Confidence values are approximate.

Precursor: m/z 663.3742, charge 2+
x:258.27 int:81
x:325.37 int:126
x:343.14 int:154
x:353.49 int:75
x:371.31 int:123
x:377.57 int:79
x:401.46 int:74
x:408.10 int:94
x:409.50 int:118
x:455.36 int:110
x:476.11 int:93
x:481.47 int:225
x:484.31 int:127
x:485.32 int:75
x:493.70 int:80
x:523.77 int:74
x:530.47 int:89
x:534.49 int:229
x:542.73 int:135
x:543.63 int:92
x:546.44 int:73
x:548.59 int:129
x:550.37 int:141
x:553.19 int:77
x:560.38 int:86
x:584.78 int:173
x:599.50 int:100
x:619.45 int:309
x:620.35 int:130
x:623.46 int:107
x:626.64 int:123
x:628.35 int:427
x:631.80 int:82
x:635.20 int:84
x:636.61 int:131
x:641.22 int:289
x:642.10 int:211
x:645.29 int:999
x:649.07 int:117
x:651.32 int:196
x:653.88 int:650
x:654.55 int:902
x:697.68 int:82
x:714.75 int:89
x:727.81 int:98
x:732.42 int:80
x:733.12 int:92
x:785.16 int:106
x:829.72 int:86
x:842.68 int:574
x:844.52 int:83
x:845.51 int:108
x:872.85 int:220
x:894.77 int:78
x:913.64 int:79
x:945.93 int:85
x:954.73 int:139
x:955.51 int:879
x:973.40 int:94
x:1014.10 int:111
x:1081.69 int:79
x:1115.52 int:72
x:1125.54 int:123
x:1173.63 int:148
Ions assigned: 353.49: y3 +TVK[Label:13C(6)], 481.47: y4 +Q, 628.35: y5 +F, 842.68: y7 +DV, 955.51: y8 +L, 1125.54: y10 +GI, 258.27: b3 +AEG, 371.31: b4 +I, 484.31: b5 +L, 599.50: b6 +D, 845.51: b8 +VF, 973.40: b9 +Q, 1173.63: b11 +TV, 343.14: a4, 654.55: precursor-H2O²⁺
Putative peptide: AEGILDVFQTVK[Label:13C(6)]
Probability correct: 0.99
Matched intensity: 37%
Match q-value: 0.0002
Protein match: Receptor-type tyrosine-protein phosphatase alpha (Ptpra, P18052)
Organism: Mus musculus
Neutral mass: 1324.734 Da
Order not shown by the fragments: A1-E2, T10-V11

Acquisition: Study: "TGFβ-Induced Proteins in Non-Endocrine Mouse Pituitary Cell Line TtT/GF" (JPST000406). Taxonomy: Mus musculus. Experimental condition: strain: TtT/GF; material: cultured cells; silac mix: vehicle (light) and SB431542 TGFβ receptor I inhibitor (heavy); fraction: fraction 3. The proteins underwent trypsin digestion. The mass spectrometer used for acquisition was LTQ Orbitrap. Fragment masses are of low resolution, good to about 0.5 m/z.